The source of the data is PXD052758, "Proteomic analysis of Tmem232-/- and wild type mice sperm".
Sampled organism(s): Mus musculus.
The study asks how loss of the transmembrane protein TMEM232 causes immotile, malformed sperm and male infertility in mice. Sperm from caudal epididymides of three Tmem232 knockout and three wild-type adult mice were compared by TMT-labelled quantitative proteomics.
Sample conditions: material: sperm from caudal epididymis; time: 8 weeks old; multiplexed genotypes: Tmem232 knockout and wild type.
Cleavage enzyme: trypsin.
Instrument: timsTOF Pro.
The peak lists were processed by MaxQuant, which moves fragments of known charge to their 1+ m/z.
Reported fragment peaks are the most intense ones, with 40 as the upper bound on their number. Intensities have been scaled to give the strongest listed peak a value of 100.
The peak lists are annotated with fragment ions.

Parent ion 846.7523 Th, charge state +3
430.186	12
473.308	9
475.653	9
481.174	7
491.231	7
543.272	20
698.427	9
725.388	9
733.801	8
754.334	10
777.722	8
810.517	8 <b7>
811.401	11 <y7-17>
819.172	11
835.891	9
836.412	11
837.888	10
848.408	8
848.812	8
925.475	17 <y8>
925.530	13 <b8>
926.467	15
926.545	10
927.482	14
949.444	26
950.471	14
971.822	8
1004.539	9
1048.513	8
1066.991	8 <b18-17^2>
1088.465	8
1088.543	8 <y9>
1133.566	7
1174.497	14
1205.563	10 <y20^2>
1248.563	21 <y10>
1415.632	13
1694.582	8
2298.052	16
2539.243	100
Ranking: {"KIDVQLLDFSMC(cam)YPQHSSLEK": 0.90}
Precursor error: +2.2 ppm | Bond coverage: 6 of 20 | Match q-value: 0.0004 | Neutral mass: 2537.235 Da